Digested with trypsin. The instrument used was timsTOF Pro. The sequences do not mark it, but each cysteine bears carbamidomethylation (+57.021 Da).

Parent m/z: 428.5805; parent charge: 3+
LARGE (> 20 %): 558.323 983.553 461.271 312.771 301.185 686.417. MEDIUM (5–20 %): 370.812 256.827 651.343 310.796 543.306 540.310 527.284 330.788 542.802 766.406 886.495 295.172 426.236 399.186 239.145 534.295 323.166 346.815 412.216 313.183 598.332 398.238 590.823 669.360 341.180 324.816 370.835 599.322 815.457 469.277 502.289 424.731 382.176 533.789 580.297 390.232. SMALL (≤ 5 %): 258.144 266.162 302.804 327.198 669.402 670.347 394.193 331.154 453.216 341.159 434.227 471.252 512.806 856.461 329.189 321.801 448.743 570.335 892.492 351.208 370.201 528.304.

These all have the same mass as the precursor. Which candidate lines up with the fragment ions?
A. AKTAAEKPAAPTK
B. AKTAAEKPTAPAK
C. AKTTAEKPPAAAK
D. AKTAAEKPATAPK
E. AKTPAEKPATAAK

Pick E, AKTPAEKPATAAK. Count of matched b and y ions: 3 for A, 4 for B, 4 for C, 3 for D and 12 for E.

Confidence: 99%
Matched peaks:
y4 390.232
y5 +A 461.271
y6 +P 558.323
y7 +K 686.417
y8 +E 815.457
y9 +A 886.495
y10 +P 983.553
y11(2+) +T 542.802
b3 +AKT 301.185
b4 +P 398.238
b5 +A 469.277
b11(2+) 533.789
y6-H2O 540.310
y11-NH3(2+) 534.295
y12-NH3(2+) 598.332
internal EK 258.144
internal PATA 341.180
internal TPAE 399.186
internal PATAA 412.216
internal PAEK 426.236
y11(2+) M+1 543.306